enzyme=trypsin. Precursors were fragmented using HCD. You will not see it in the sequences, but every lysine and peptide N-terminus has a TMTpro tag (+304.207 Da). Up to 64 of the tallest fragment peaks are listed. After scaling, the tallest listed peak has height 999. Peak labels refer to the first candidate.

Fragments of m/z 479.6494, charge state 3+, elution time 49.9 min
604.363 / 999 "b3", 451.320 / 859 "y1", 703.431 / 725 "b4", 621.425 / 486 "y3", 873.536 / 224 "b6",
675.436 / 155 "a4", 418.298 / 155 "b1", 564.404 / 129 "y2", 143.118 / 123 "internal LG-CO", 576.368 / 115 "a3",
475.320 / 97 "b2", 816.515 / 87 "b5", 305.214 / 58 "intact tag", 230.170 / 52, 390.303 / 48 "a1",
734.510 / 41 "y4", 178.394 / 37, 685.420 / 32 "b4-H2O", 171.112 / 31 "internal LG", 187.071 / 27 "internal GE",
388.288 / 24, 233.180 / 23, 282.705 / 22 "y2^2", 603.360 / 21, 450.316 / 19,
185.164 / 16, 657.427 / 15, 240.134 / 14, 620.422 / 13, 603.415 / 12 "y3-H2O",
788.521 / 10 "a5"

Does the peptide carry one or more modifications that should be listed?
No modification to report.

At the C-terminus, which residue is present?
K (lysine).

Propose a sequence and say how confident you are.
IGEVLGIK - very high, 99%

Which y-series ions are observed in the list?
y1, y2, y3 and y4.

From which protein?
Protein translocation protein SEC63 (SEC63, P14906), residues 403 to 410.

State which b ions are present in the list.
b1, b2, b3, b4, b5 and b6.

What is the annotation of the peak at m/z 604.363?
m/z 604.363 = b3; the first 3 residues (IGE), charge 1+.